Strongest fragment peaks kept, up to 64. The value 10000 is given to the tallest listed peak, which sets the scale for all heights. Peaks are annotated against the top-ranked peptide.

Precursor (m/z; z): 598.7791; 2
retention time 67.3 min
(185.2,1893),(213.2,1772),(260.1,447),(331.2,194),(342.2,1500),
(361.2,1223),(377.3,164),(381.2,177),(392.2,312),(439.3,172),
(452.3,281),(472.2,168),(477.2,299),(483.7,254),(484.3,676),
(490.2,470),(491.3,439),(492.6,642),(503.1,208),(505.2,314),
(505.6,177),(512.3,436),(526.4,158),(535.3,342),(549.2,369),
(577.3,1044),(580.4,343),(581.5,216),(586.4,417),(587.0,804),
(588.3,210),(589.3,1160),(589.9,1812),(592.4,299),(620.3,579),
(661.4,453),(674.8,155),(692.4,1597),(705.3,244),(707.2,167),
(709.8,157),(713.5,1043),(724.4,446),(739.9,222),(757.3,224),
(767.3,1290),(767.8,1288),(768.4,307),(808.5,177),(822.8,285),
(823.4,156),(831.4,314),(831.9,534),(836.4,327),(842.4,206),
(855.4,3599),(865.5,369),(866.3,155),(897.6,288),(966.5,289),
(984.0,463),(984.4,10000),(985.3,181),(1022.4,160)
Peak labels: 984.4 -> y7+; 855.4 -> y6+; 185.2 -> a2+; 589.9 -> p-H2O++; 213.2 -> b2+; 692.4 -> y5+; 342.2 -> b3+; 361.2 -> y2+; 577.3 -> y4+; 620.3 -> b5+; 490.2 -> y3+; 836.4 -> b7+; 505.2 -> b4+; 966.5 -> y7-H2O+; 985.3 -> y7+ iso1
Possible sequences:
1. VIEYDSEWR: 99%
Modified residues: none; Elemental formula: C54H77N13O18; Calculated mass: 1195.5510 Da; Error: -6.1 ppm; Share of listed intensity explained: 59%; Residues whose order the peaks leave open: V1-I2, W8-R9

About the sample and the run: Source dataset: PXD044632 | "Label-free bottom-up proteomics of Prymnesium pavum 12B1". Origin (species): Prymnesium parvum. The proteins had been digested by trypsin. The spectra come from Orbitrap Fusion, and fragmentation was by CID. Fragment masses are of low resolution, good to about 0.5 m/z.